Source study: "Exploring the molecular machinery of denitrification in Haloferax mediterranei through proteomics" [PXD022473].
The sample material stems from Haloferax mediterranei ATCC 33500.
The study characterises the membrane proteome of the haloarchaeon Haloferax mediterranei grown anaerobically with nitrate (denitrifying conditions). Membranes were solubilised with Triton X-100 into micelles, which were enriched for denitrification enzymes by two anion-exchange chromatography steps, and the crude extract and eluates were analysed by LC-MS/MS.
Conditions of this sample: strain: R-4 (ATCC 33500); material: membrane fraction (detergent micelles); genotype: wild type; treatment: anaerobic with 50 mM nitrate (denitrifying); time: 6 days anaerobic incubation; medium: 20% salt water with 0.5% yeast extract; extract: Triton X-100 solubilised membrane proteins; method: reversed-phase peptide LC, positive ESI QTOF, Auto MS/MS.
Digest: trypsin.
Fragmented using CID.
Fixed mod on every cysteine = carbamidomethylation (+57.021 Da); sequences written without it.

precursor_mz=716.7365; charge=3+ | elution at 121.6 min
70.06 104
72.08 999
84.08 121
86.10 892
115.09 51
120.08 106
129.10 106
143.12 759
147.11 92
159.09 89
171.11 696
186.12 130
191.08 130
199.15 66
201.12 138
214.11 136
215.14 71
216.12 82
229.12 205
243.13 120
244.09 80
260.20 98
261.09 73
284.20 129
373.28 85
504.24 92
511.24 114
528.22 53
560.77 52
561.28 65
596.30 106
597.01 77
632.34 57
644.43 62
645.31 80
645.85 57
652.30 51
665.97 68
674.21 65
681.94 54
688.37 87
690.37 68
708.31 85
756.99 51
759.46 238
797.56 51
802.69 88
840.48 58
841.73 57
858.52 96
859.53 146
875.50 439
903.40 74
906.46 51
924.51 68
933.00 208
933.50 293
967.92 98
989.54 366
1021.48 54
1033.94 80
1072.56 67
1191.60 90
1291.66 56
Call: AVLDALDHIGADVVDTVAIIK
Certainty: very strong, 99%
Theoretical neutral mass: 2147.1838 Da
Precursor mass error: +1.8 ppm
Explained intensity: 68%
Bond coverage: 10 of 20
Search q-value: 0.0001
From protein: HGPRTase-like protein (apt2, I3R3H9)
Precursor neutral mass: 2147.188 Da
Order not fixed by the main ion series: A1-V2, A5-D12, T16-A18
Annotation:
70.06 104 unassigned
72.08 999 immonium V
84.08 121 immonium K-NH3
86.10 892 immonium L/I
115.09 51 unassigned
120.08 106 unassigned
129.10 106 y1-H2O
143.12 759 a2
147.11 92 y1
159.09 89 unassigned
171.11 696 b2
186.12 130 unassigned
191.08 130 unassigned
199.15 66 int. VV
201.12 138 int. TV
214.11 136 unassigned
215.14 71 unassigned
216.12 82 unassigned
229.12 205 int. LD
243.13 120 unassigned
244.09 80 int. GAD
260.20 98 y2
261.09 73 unassigned
284.20 129 b3
373.28 85 y3
504.24 92 unassigned
511.24 114 unassigned
528.22 53 unassigned
560.77 52 unassigned
561.28 65 unassigned
596.30 106 b12++
597.01 77 unassigned
632.34 57 unassigned
644.43 62 y6
645.31 80 unassigned
645.85 57 b13++
652.30 51 unassigned
665.97 68 unassigned
674.21 65 unassigned
681.94 54 unassigned
688.37 87 unassigned
690.37 68 unassigned
708.31 85 unassigned
756.99 51 unassigned
759.46 238 y7
797.56 51 unassigned
802.69 88 unassigned
840.48 58 unassigned
841.73 57 unassigned
858.52 96 y8
859.53 146 unassigned
875.50 439 y17++
903.40 74 unassigned
906.46 51 unassigned
924.51 68 y18-NH3++
933.00 208 y18++
933.50 293 y18++ M+1
967.92 98 unassigned
989.54 366 y19++
1021.48 54 unassigned
1033.94 80 unassigned
1072.56 67 unassigned
1191.60 90 b12
1291.66 56 unassigned